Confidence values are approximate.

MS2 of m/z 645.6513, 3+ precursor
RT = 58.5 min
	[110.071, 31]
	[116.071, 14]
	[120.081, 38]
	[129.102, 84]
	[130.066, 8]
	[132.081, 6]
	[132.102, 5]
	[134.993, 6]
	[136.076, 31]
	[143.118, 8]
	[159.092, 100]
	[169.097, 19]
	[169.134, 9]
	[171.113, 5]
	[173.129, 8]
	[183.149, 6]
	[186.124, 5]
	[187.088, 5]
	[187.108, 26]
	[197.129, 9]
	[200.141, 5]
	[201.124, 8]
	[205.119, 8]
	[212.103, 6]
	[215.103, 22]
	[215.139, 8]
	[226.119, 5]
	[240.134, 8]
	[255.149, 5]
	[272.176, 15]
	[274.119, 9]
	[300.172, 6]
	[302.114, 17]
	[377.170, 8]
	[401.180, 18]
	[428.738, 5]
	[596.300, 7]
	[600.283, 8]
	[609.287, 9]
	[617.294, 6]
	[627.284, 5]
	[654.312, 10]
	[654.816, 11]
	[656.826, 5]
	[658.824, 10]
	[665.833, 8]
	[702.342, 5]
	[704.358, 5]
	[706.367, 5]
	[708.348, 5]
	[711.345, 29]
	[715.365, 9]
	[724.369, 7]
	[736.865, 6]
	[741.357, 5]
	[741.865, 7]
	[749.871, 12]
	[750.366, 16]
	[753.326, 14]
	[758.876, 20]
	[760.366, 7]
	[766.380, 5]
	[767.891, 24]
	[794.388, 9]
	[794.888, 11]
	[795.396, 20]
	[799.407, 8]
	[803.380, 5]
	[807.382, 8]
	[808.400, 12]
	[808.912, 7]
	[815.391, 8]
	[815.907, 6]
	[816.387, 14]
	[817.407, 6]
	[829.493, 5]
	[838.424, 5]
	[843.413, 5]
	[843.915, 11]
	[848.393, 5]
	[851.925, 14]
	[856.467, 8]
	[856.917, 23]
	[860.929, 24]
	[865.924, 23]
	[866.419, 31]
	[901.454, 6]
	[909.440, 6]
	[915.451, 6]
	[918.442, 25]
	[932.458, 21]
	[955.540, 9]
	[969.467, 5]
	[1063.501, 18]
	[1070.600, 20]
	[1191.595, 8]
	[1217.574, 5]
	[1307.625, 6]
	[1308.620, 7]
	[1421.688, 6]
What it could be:
  VDWLTEKMHARDFTVS	99%
PTMs: none; Formula: C86H131N23O26S; Theoretical neutral mass: 1933.9356 Da; Cleavages seen: 13 of 15
Peaks accounted for:
* 205.119 = y2
* 724.369 = y6
* 795.396 = y7
* 932.458 = y8
* 1063.501 = y9
* 1191.595 = y10
* 596.300 = y10 2+
* 1421.688 = y12
* 711.345 = y12 2+
* 767.891 = y13 2+
* 860.929 = y14 2+
* 918.442 = y15 2+
* 215.103 = b2
* 401.180 = b3
* 741.865 = b12 2+
* 815.391 = b13 2+
* 865.924 = b14 2+
* 915.451 = b15 2+
* 702.342 = y12-H2O 2+
* 758.876 = y13-H2O 2+
* 851.925 = y14-H2O 2+
* 909.440 = y15-H2O 2+
* 856.917 = b14-H2O 2+
* 187.108 = a2
* 173.129 = int(TV-CO)
* 197.129 = int(LT-H2O)
* 201.124 = int(TV)
* 215.139 = int(LT)
* 272.176 = int(WL-CO)
* 274.119 = int(DW-CO)
* 300.172 = int(WL)
* 302.114 = int(DW)
* 110.071 = immonium H
* 120.081 = immonium F
* 159.092 = immonium W
* 866.419 = b14 2+ isotope

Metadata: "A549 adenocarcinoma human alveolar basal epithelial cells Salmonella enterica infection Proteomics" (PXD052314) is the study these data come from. Organisms in this study: Escherichia coli and Homo sapiens. Sample conditions: strain: A549; material: cells. The workflow contained no protease digestion step. Mass spectrometer Orbitrap Exploris 480, fragmentation HCD.